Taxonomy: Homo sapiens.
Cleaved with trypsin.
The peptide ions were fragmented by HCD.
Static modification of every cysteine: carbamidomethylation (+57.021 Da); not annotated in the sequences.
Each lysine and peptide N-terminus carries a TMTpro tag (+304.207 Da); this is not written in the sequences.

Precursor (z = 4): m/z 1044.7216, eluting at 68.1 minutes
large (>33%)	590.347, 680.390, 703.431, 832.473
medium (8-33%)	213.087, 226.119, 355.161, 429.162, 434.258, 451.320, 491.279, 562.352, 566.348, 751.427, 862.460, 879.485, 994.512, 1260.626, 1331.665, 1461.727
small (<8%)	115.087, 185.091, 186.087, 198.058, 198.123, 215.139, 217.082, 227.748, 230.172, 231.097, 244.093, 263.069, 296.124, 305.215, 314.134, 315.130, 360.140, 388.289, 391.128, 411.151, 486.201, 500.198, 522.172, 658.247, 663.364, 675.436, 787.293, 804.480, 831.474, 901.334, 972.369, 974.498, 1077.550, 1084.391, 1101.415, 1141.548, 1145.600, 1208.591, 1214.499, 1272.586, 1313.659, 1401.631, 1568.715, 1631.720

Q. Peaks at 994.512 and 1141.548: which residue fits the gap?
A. Here the gap is 147.036, a match for methionine (M) with oxidation with its residue mass of 147.035.

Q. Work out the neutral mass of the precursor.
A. 4174.857 Da; that is (m/z − 1.00728) times 4.

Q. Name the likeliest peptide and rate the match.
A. EGVIEPDTDAPQEMGDENAEITEEMM(ox)DQANDK (good)

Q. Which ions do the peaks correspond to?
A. 185.091 -> internal PD-CO; 186.087 -> internal NA; 198.123 -> internal PQ-CO; 213.087 -> internal PD; 215.139 -> internal IT; 217.082 -> internal DT; 226.119 -> internal PQ; 231.097 -> internal TE; 244.093 -> internal EN; 263.069 -> internal M(ox)D; 296.124 -> internal PDT-H2O; 305.215 -> cleaved tag; 314.134 -> internal PDT; 315.130 -> internal ENA; 355.161 -> internal PQE; 360.140 -> internal TEE; 391.128 -> internal M(ox)DQ; 429.162 -> internal PDTD; 434.258 -> b1; 451.320 -> y1; 486.201 -> internal PQEM; 491.279 -> b2; 500.198 -> internal PDTDA; 522.172 -> internal MM(ox)DQ; 562.352 -> a3; 566.348 -> y2; 590.347 -> b3; 658.247 -> internal PQEMGD; 663.364 -> y3-NH3; 675.436 -> a4; 680.390 -> y3; 703.431 -> b4; 751.427 -> y4; 804.480 -> a5; 832.473 -> b5; 862.460 -> y5-NH3; 879.485 -> y5; 994.512 -> y6; 1077.550 -> y7-CH4SO; 1141.548 -> y7; 1145.600 -> b8; 1208.591 -> y8-CH4SO; 1260.626 -> b9; 1272.586 -> y8; 1313.659 -> b10-H2O; 1331.665 -> b10; 1401.631 -> y9; 1631.720 -> y11

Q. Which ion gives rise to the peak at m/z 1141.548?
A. The ion y7 gives the peak at m/z 1141.548; it corresponds to the last 7 residues (MDQANDK), charge 1+.

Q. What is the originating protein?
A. Hsc70-interacting protein (ST13, P50502), residues 86 to 117.

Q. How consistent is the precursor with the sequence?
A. Against the calculated m/z of 1044.7232, the error is -1.5 ppm.

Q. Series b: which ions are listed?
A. b1, b2, b3, b4, b5, b8, b9 and b10.